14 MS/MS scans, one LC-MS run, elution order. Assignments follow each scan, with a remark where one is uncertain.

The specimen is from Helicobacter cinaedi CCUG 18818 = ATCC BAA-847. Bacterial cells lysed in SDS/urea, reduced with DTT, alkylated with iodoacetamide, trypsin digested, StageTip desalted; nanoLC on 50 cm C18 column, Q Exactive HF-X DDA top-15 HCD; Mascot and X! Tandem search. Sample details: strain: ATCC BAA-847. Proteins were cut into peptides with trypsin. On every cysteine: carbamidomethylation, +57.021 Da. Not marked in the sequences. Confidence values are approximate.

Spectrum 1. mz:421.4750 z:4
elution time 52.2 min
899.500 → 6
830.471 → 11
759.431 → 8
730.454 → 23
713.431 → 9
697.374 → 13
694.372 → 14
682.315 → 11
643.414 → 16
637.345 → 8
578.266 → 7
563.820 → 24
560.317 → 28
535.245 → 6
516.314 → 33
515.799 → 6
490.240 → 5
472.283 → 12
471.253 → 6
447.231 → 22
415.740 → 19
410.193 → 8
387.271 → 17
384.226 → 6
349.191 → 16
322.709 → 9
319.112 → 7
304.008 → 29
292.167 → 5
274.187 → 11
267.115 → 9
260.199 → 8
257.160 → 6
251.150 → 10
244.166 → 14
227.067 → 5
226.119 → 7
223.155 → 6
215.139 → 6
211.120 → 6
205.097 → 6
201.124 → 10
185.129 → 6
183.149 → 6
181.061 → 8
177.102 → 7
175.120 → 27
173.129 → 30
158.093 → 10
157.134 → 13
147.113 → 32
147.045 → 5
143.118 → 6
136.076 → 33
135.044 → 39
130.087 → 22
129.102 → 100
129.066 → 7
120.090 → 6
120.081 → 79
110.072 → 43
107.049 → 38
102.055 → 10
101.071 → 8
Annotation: 175.120 [y1]; 274.187 [y2]; 387.271 [y3]; 516.314 [y4]; 322.709 [y5++]; 759.431 [y6]; 830.471 [y7]; 415.740 [y7++]; 472.283 [y8++]; 515.799 [y9++]; 292.167 [b2]; 158.093 [y1-NH3]; 257.160 [y2-NH3]; 102.055 [imm E]; 136.076 [imm Y]
Proposed peptide: KYTDGSSLADKELVR via the M+1 peak (confidence 0.99)
Molecular formula: C72H120N20O26; Share of listed intensity explained: 21%; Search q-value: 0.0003; Stretches of unproven order: K1-Y2, T3-S6

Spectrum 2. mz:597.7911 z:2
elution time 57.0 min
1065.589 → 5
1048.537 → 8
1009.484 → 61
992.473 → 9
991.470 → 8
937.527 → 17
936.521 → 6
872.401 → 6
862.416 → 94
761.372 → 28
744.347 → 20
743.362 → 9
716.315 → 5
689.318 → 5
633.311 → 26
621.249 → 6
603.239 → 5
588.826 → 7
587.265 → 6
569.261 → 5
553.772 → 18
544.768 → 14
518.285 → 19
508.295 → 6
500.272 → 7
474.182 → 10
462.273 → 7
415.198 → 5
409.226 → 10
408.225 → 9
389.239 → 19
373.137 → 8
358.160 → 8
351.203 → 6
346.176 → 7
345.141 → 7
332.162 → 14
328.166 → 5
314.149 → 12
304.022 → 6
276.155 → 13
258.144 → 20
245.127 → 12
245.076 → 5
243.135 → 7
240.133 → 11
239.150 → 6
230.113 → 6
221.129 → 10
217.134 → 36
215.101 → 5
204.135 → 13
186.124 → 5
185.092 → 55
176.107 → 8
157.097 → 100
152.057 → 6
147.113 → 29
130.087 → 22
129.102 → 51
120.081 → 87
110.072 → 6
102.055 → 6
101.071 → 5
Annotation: 147.113 [y1]; 276.155 [y2]; 389.239 [y3]; 518.285 [y4]; 633.311 [y5]; 761.372 [y6]; 862.416 [y7]; 1009.484 [y8]; 553.772 [y9++]; 185.092 [b2]; 332.162 [b3]; 129.102 [y1-H2O]; 130.087 [y1-NH3]; 258.144 [y2-H2O]; 500.272 [y4-H2O]; 743.362 [y6-H2O]; 744.347 [y6-NH3]; 991.470 [y8-H2O]; 544.768 [y9-H2O++]; 314.149 [b3-H2O]; 415.198 [b4-H2O]; 157.097 [a2]; 217.134 [internal PF-CO]; 230.113 [internal TQ]; 243.135 [internal EL]; 245.076 [internal DE]; 245.127 [internal PF]; 328.166 [internal PFT-H2O]; 345.141 [internal TQD]; 346.176 [internal PFT]; 358.160 [internal DEL]; 373.137 [internal QDE]; 474.182 [internal TQDE]; 101.071 [imm Q]; 102.055 [imm E]; 120.081 [imm F]; 992.473 [y8-H2O M+1]
Proposed peptide: SPFTQDELEK via the M+1 peak (confidence 0.99)
Molecular formula: C52H80N12O20; Share of listed intensity explained: 82%; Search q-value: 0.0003; Stretches of unproven order: none

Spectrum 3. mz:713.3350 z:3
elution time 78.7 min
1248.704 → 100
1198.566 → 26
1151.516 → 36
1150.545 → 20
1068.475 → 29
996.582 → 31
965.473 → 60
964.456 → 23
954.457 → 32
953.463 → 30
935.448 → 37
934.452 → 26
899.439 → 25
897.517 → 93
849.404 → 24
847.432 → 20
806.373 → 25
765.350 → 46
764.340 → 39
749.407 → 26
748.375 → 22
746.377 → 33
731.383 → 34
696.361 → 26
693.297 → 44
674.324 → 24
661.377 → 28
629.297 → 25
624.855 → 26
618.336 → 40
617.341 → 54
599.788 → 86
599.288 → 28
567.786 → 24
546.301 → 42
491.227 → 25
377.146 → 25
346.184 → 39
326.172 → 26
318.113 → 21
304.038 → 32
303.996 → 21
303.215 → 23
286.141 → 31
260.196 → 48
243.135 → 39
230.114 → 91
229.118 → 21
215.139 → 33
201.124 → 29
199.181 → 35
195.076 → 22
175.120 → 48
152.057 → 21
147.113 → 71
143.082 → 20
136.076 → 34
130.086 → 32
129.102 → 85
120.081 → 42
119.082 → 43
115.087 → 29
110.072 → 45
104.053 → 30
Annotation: 147.113 [y1]; 260.196 [y2]; 230.114 [b2]; 849.404 [b7]; 129.102 [y1-H2O]; 130.086 [y1-NH3]; 326.172 [b3-NH3]; 377.146 [internal FND]; 104.053 [imm M]; 110.072 [imm H]; 120.081 [imm F]; 136.076 [imm Y]
Proposed peptide: TQIHTHMCYSEFNDIIK via the M+1 peak (confidence 0.85)
Molecular formula: C93H141N25O29S2; Share of listed intensity explained: 24%; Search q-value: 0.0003; Stretches of unproven order: T1-Q2, I3-M7, C8-I15

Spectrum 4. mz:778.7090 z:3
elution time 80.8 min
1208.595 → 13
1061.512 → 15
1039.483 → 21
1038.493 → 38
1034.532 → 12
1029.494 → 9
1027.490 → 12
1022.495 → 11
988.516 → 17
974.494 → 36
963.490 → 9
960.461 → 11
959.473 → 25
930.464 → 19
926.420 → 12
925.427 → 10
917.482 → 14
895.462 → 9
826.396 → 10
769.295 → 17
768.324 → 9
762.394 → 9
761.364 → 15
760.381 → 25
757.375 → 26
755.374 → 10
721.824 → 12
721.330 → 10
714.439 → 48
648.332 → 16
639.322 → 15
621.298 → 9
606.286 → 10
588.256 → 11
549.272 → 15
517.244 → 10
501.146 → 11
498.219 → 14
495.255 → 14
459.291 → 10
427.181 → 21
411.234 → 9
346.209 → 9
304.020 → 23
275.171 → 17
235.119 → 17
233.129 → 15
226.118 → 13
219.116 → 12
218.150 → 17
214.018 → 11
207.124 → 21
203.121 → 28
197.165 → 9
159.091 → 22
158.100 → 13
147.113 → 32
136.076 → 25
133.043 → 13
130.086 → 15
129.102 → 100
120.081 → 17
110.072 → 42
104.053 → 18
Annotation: 147.113 [y1]; 218.150 [y2]; 275.171 [y3]; 495.255 [y5]; 755.374 [y7]; 1038.493 [y10]; 517.244 [b4]; 930.464 [b9]; 1061.512 [b10]; 129.102 [y1-H2O]; 130.086 [y1-NH3]; 974.494 [y10-CH4SO]; 721.824 [y14-H2O++]; 104.053 [imm M]; 110.072 [imm H]; 133.043 [imm C(cam)]; 136.076 [imm Y]
Proposed peptide: KLCDSGVIGMPHPDAM[Oxidation]IGYGAK via the M+1 peak (confidence 0.90)
Molecular formula: C100H161N27O31S3; Share of listed intensity explained: 38%; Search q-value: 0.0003; Stretches of unproven order: K1-D4, S5-G9, P11-H12, P13-A15, M16-I17, G18-Y19

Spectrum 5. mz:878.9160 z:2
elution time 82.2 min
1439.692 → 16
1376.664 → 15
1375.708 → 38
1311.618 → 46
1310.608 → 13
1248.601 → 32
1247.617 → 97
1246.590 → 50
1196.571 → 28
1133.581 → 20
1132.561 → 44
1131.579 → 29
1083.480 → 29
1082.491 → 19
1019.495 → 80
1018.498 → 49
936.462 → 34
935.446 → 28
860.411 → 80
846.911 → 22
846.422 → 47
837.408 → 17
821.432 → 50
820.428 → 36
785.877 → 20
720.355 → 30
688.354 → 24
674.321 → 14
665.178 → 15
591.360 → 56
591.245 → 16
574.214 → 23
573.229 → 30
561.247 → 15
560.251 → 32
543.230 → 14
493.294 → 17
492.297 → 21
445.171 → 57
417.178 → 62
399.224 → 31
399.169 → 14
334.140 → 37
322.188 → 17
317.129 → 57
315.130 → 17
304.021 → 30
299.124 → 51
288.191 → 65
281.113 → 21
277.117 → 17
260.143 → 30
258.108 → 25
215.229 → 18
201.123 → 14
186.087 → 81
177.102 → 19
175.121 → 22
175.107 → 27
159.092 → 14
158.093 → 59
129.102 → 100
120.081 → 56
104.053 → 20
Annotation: 175.121 [y1]; 322.188 [y2]; 492.297 [y4]; 591.360 [y5]; 820.428 [y7]; 935.446 [y8]; 1082.491 [y9]; 1310.608 [y11]; 186.087 [b2]; 317.129 [b3]; 560.251 [b5]; 1018.498 [y9-CH4SO]; 1131.579 [y10-CH4SO]; 543.230 [b5-NH3]; 574.214 [b10-NH3++]; 158.093 [a2]; 104.053 [imm M]; 120.081 [imm F]; 821.432 [y7 M+1]; 1019.495 [y9-CH4SO M+1]; 1311.618 [y11 M+1]
Proposed peptide: NAMKDIM[Oxidation]DNDVGIFR via the M+2 peak (confidence 0.99)
Molecular formula: C73H119N21O25S2; Share of listed intensity explained: 37%; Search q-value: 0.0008; Stretches of unproven order: N1-A2, N9-D10, G12-I13

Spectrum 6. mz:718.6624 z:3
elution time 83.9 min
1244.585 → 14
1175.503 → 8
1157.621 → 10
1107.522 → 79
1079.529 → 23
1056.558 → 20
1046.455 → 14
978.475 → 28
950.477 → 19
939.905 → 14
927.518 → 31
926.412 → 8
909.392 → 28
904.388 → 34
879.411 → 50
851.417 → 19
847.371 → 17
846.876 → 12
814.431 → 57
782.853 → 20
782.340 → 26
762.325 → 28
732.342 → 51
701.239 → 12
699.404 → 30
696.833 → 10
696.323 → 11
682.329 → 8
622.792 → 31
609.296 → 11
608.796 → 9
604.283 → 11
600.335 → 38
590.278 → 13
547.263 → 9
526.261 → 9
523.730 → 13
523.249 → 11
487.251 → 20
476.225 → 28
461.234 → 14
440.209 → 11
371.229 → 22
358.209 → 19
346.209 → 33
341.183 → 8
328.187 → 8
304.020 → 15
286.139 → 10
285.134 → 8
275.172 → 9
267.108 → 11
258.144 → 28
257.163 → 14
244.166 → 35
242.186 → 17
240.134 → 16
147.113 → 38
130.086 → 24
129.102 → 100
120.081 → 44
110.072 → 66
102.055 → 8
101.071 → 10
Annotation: 147.113 [y1]; 275.172 [y2]; 346.209 [y3]; 461.234 [y4]; 590.278 [y5]; 762.325 [y7]; 909.392 [y8]; 1046.455 [y9]; 523.730 [y9++]; 1175.503 [y10]; 476.225 [b4]; 547.263 [b5]; 604.283 [b6]; 732.342 [b7]; 879.411 [b8]; 440.209 [b8++]; 978.475 [b9]; 1107.522 [b10]; 1244.585 [b11]; 622.792 [b11++]; 696.323 [b12++]; 846.876 [b15++]; 904.388 [b16++]; 939.905 [b17++]; 129.102 [y1-H2O]; 130.086 [y1-NH3]; 257.163 [y2-H2O]; 258.144 [y2-NH3]; 851.417 [a8]; 1079.529 [a10]; 267.108 [internal EH]; 285.134 [internal HF]; 101.071 [imm Q]; 102.055 [imm E]; 110.072 [imm H]; 120.081 [imm F]; 847.371 [b15++ M+1]
Proposed peptide: GRFDAGQFVEHFGDEN[Deamidated]AQK via the M+1 peak (confidence 0.90)
Molecular formula: C94H133N27O32; Share of listed intensity explained: 66%; Stretches of unproven order: G1-D4, G13-D14

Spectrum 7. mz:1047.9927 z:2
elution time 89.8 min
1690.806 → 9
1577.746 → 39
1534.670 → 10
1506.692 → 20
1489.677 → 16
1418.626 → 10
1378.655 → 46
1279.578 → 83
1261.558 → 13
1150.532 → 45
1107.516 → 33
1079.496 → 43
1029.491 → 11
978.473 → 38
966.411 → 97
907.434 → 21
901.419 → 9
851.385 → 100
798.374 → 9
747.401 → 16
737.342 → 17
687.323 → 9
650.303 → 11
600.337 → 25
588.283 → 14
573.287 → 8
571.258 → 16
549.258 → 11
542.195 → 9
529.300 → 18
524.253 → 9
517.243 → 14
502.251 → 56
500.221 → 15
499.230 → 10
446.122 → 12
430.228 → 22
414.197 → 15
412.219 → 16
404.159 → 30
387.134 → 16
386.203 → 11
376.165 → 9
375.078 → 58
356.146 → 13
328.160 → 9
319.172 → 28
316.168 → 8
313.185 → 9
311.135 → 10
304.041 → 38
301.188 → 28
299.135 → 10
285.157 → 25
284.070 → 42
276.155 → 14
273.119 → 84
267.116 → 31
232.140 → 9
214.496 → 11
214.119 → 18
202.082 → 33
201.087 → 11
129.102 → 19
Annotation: 232.140 [y2]; 319.172 [y3]; 549.258 [y5]; 650.303 [y6]; 737.342 [y7]; 851.385 [y8]; 966.411 [y9]; 1079.496 [y10]; 1150.532 [y11]; 1279.578 [y12]; 1378.655 [y13]; 1506.692 [y14]; 1577.746 [y15]; 1690.806 [y16]; 202.082 [b2]; 273.119 [b3]; 404.159 [b4]; 517.243 [b5]; 588.283 [b6]; 1261.558 [y12-H2O]; 1489.677 [y14-NH3]; 387.134 [b4-NH3]; 499.230 [b5-H2O]; 500.221 [b5-NH3]; 571.258 [b6-NH3]; 798.374 [b8-NH3]; 376.165 [a4]; 201.087 [internal EA]; 313.185 [internal LAQ]; 316.168 [internal AML]; 414.197 [internal ALN[Deamidated]N]
Proposed peptide: SNAMLAQVEALN[Deamidated]NSTTESGR via the M+1 peak (confidence 0.90)
Molecular formula: C83H140N26O35S; Share of listed intensity explained: 57%; Stretches of unproven order: S1-N2, T16-E17, G19-R20

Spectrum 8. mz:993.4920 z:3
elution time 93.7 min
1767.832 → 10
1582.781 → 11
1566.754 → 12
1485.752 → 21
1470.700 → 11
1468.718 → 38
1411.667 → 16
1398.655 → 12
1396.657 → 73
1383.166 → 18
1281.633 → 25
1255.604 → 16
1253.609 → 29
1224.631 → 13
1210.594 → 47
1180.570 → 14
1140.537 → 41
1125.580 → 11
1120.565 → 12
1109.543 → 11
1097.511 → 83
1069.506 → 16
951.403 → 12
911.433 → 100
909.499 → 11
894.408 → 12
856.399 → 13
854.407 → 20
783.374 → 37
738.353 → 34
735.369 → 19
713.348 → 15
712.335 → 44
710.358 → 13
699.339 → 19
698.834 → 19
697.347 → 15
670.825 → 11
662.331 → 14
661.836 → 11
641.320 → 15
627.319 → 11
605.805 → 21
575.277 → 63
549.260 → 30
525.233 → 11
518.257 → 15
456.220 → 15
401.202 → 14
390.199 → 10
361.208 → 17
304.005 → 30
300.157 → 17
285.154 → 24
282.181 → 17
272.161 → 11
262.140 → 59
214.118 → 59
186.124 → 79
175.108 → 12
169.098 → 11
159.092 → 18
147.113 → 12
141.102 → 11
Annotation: 147.113 [y1]; 390.199 [y3]; 518.257 [y5]; 575.277 [y6]; 712.335 [y7]; 783.374 [y8]; 854.407 [y9]; 911.433 [y10]; 456.220 [y10++]; 1097.511 [y11]; 549.260 [y11++]; 1210.594 [y12]; 605.805 [y12++]; 1281.633 [y13]; 641.320 [y13++]; 1396.657 [y14]; 698.834 [y14++]; 1566.754 [y16]; 1120.565 [y23++]; 214.118 [b2]; 285.154 [b3]; 738.353 [b8]; 1069.506 [b11]; 1140.537 [b12]; 627.319 [b13++]; 1468.718 [b16]; 894.408 [y10-NH3]; 1180.570 [y24-NH3++]; 697.347 [b15-H2O++]; 186.124 [a2]; 710.358 [a8]; 272.161 [internal ALS]; 300.157 [internal IN[Deamidated]A]; 159.092 [imm W]; 699.339 [y14++ M+1]
Proposed peptide: NVASTGAHPYAALSAGIN[Deamidated]ALWGAAHGGANEK via the M+1 peak (confidence 0.90)
Molecular formula: C130H197N39O42; Share of listed intensity explained: 70%; Stretches of unproven order: N1-V2, S4-H8, P9-A11, S14-A15, G27-A28, N29-E30

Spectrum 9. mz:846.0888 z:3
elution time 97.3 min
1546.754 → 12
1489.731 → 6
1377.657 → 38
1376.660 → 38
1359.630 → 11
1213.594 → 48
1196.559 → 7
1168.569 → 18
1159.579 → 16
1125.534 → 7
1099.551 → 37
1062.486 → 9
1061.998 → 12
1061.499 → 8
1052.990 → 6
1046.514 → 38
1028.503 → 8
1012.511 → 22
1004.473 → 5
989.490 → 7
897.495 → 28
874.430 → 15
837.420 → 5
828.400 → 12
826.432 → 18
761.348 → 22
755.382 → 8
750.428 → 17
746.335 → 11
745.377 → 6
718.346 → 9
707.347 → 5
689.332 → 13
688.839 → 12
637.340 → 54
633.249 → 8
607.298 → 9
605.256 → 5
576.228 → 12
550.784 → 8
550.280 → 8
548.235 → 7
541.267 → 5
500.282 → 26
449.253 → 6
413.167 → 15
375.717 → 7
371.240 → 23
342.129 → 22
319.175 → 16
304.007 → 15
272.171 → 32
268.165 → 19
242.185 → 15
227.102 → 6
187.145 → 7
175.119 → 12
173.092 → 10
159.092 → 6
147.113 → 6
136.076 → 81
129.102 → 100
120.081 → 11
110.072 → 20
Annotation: 175.119 [y1]; 272.171 [y2]; 371.240 [y3]; 500.282 [y4]; 637.340 [y5]; 319.175 [y5++]; 750.428 [y6]; 375.717 [y6++]; 897.495 [y7]; 449.253 [y7++]; 1012.511 [y8]; 1099.551 [y9]; 550.280 [y9++]; 1213.594 [y10]; 607.298 [y10++]; 1376.660 [y11]; 688.839 [y11++]; 1489.731 [y12]; 745.377 [y12++]; 1546.754 [y13]; 1061.499 [y18++]; 1125.534 [y19++]; 173.092 [b2]; 755.382 [b7]; 826.432 [b8]; 989.490 [b9]; 1046.514 [b10]; 1159.579 [b11]; 541.267 [y9-H2O++]; 1196.559 [y10-NH3]; 1359.630 [y11-NH3]; 1004.473 [y17-NH3++]; 1052.990 [y18-NH3++]; 268.165 [b3-H2O]; 1028.503 [b10-H2O]; 227.102 [internal PE]; 242.185 [internal IK]; 342.129 [internal PED]; 413.167 [internal PEDA]; 576.228 [internal PEDAY]; 633.249 [internal PEDAYG]; 110.072 [imm H]; 120.081 [imm F]; 136.076 [imm Y]; 550.784 [y9++ M+1]; 1061.998 [y18++ M+1]; 1377.657 [y11 M+1]
Proposed peptide: ATIKPEDAYGIYNSDFIHEVPR via the M+1 peak (confidence 0.99)
Molecular formula: C115H171N29O36; Share of listed intensity explained: 76%; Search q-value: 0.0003; Stretches of unproven order: A1-T2, P5-D7

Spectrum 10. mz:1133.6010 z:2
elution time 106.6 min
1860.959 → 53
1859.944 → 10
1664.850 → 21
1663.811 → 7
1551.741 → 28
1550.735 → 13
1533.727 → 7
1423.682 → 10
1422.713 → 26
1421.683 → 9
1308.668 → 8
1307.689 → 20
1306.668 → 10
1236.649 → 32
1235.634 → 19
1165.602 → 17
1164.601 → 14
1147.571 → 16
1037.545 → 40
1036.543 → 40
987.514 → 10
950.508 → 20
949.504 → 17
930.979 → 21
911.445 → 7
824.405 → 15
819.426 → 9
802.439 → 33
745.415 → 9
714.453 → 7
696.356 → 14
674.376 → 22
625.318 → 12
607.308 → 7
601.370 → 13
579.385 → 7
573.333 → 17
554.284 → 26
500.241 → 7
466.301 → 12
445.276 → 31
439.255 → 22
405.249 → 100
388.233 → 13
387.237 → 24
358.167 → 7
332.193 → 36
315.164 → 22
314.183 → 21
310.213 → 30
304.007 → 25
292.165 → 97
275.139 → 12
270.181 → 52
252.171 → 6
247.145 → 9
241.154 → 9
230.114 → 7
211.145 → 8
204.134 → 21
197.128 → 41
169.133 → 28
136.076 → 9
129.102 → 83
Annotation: 204.134 [y2]; 332.193 [y3]; 445.276 [y4]; 573.333 [y5]; 674.376 [y6]; 745.415 [y7]; 802.439 [y8]; 949.504 [y9]; 1036.543 [y10]; 1164.601 [y11]; 1235.634 [y12]; 1306.668 [y13]; 1421.683 [y14]; 1550.735 [y15]; 1663.811 [y16]; 1859.944 [y18]; 292.165 [b2]; 405.249 [b3]; 601.370 [b5]; 714.453 [b6]; 129.102 [y1-H2O]; 314.183 [y3-H2O]; 315.164 [y3-NH3]; 1147.571 [y11-NH3]; 1533.727 [y15-NH3]; 275.139 [b2-NH3]; 387.237 [b3-H2O]; 169.133 [internal PV-CO]; 197.128 [internal PV]; 211.145 [internal IP]; 230.114 [internal TQ]; 310.213 [internal IPV]; 439.255 [internal PVIE]; 554.284 [internal PVIED]; 625.318 [internal PVIEDA]; 136.076 [imm Y]; 950.508 [y9 M+1]; 1037.545 [y10 M+1]; 1165.602 [y11 M+1]; 1551.741 [y15 M+1]; 1860.959 [y18 M+1]
Proposed peptide: YKIPVIEDAAQSFGATQIQGK via the M+2 peak (confidence 0.99)
Molecular formula: C102H162N26O32; Share of listed intensity explained: 75%; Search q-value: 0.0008; Stretches of unproven order: Y1-K2, P4-V5, G20-K21

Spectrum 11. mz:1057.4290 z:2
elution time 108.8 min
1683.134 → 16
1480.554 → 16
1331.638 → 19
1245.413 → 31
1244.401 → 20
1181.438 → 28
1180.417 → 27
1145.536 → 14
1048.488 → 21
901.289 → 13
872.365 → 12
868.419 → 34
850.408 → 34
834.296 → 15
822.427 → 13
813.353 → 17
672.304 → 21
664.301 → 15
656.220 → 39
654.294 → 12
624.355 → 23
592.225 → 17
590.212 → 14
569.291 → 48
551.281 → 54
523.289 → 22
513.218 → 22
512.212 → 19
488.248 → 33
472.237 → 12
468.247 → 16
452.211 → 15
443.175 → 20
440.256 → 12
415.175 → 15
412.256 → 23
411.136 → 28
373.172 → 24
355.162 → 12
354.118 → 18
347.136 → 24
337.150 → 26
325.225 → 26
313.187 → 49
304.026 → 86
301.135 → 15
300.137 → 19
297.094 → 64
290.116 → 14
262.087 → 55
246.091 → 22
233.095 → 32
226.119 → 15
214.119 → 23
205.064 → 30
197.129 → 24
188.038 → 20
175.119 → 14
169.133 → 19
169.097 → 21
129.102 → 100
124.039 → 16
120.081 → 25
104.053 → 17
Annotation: 297.094 [y2]; 354.118 [y3]; 411.136 [y4]; 656.220 [y7]; 901.289 [y10]; 373.172 [b3]; 569.291 [b5]; 868.419 [b8]; 233.095 [y2-CH4SO]; 290.116 [y3-CH4SO]; 347.136 [y4-CH4SO]; 592.225 [y7-CH4SO]; 1180.417 [y13-CH4SO]; 355.162 [b3-H2O]; 452.211 [b4-H2O]; 551.281 [b5-H2O]; 850.408 [b8-H2O]; 654.294 [b13-H2O++]; 246.091 [internal MGG]; 262.087 [internal GGM[Oxidation]]; 300.137 [internal PAM]; 325.225 [internal KPV]; 512.212 [internal PAMPD]; 104.053 [imm M]; 513.218 [internal PAMPD M+1]
Proposed peptide: EDKPVPAMPDMGGMGGMGGM[Oxidation]M via the M+2 peak (confidence 0.45); else EDKPVPAMPDMGGMGGMGGMM[Oxidation] via the M+2 peak (confidence 0.45)
Localization is not certain.

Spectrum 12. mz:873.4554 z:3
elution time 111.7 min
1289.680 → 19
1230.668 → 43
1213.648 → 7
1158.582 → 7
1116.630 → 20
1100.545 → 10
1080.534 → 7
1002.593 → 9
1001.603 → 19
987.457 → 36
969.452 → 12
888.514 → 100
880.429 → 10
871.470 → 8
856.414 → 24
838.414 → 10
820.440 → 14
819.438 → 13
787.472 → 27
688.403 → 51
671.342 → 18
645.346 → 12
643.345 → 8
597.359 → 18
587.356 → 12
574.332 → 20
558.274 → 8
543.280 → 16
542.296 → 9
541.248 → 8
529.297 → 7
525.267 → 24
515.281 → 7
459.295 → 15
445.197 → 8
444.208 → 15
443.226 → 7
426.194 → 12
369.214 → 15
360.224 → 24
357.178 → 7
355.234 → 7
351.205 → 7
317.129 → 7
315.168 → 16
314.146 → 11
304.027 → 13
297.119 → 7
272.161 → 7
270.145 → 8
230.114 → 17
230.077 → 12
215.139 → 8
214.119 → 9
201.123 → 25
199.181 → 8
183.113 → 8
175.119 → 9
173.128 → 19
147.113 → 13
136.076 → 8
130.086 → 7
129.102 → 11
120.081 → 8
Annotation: 147.113 [y1]; 360.224 [y3]; 459.295 [y4]; 587.356 [y5]; 688.403 [y6]; 787.472 [y7]; 888.514 [y8]; 1001.603 [y9]; 1116.630 [y10]; 1230.668 [y11]; 357.178 [b4]; 444.208 [b5]; 543.280 [b6]; 671.342 [b7]; 856.414 [b9]; 987.457 [b10]; 1100.545 [b11]; 129.102 [y1-H2O]; 130.086 [y1-NH3]; 1213.648 [y11-NH3]; 426.194 [b5-H2O]; 525.267 [b6-H2O]; 838.414 [b9-H2O]; 969.452 [b10-H2O]; 272.161 [a3]; 515.281 [a6]; 643.345 [a7]; 173.128 [internal IS-CO]; 183.113 [internal IS-H2O]; 201.123 [internal IS]; 214.119 [internal VN]; 215.139 [internal IT]; 230.077 [internal NN[Deamidated]]; 230.114 [internal TQ]; 314.146 [internal QGQ]; 315.168 [internal SVQ]; 317.129 [internal GQM]; 443.226 [internal TQVN]
Proposed peptide: ADLGSVQGQMISTVNN[Deamidated]ITVTQVNVK via the M+1 peak (confidence 0.85)
Molecular formula: C110H189N31O40S; Share of listed intensity explained: 72%; Stretches of unproven order: A1-G4, G8-Q9, S12-V14, N23-V24

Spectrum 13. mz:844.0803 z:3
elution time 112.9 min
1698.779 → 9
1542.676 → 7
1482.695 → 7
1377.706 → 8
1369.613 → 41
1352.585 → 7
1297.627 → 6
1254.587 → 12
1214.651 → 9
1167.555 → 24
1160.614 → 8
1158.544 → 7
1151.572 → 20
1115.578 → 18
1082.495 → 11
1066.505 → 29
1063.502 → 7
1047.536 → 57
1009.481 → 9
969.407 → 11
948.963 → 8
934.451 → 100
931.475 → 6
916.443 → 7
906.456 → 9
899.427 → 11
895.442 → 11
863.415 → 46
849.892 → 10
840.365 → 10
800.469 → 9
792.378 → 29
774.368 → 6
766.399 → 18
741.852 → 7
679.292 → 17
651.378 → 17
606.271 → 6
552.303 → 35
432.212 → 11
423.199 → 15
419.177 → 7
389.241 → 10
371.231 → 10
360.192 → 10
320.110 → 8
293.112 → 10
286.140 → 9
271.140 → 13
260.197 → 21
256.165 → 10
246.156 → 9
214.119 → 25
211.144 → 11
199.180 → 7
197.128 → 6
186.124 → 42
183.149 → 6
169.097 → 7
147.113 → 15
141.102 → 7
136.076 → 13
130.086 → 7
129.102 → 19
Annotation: 147.113 [y1]; 260.197 [y2]; 389.241 [y3]; 552.303 [y4]; 651.378 [y5]; 766.399 [y6]; 895.442 [y7]; 1009.481 [y8]; 1066.505 [y9]; 1167.555 [y10]; 1254.587 [y11]; 1369.613 [y12]; 1482.695 [y13]; 741.852 [y13++]; 679.292 [b5]; 792.378 [b6]; 863.415 [b7]; 432.212 [b7++]; 934.451 [b8]; 1047.536 [b9]; 1160.614 [b10]; 129.102 [y1-H2O]; 130.086 [y1-NH3]; 371.231 [y3-H2O]; 1352.585 [y12-NH3]; 774.368 [b6-H2O]; 916.443 [b8-H2O]; 906.456 [a8]; 256.165 [internal LAA]; 293.112 [internal EY]; 136.076 [imm Y]
Proposed peptide: KEEEYLAALLN[Deamidated]STGNEDVYELK via the M+1 peak (confidence 0.90)
Molecular formula: C111H173N25O42; Share of listed intensity explained: 64%; Stretches of unproven order: K1-Y5

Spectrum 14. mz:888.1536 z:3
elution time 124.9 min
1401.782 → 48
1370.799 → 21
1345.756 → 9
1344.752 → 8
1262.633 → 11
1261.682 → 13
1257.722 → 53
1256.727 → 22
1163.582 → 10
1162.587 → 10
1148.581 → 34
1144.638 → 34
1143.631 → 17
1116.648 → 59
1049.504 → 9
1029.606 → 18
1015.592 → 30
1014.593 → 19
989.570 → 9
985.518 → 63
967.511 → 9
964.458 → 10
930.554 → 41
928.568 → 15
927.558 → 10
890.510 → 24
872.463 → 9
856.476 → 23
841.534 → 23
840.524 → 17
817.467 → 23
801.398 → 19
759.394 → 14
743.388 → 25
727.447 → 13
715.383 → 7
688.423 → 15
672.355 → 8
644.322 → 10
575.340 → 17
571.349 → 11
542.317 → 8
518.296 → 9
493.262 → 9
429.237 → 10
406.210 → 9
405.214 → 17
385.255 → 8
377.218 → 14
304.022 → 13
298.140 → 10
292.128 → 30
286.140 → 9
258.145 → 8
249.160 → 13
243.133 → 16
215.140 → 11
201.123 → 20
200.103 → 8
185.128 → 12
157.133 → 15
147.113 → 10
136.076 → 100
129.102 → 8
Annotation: 147.113 [y1]; 575.340 [y5]; 688.423 [y6]; 817.467 [y7]; 930.554 [y8]; 1116.648 [y10]; 1344.752 [y12]; 1401.782 [y13]; 185.128 [b2]; 644.322 [b6]; 743.388 [b7]; 856.476 [b8]; 985.518 [b9]; 493.262 [b9++]; 1148.581 [b10]; 129.102 [y1-H2O]; 967.511 [b9-H2O]; 157.133 [a2]; 201.123 [internal IS]; 215.140 [internal LE-CO]; 243.133 [internal LE]; 258.145 [internal KE]; 286.140 [internal IGN[Deamidated]]; 429.237 [internal SVLE]; 136.076 [imm Y]; 1345.756 [y12 M+1]
Proposed peptide: AISKEDVLEYIGN[Deamidated]LSVLELSELVK (confidence 0.90)
Molecular formula: C120H200N26O41; Share of listed intensity explained: 51%; Stretches of unproven order: A1-I2, S3-D6, N13-L14, S15-V16, S20-V23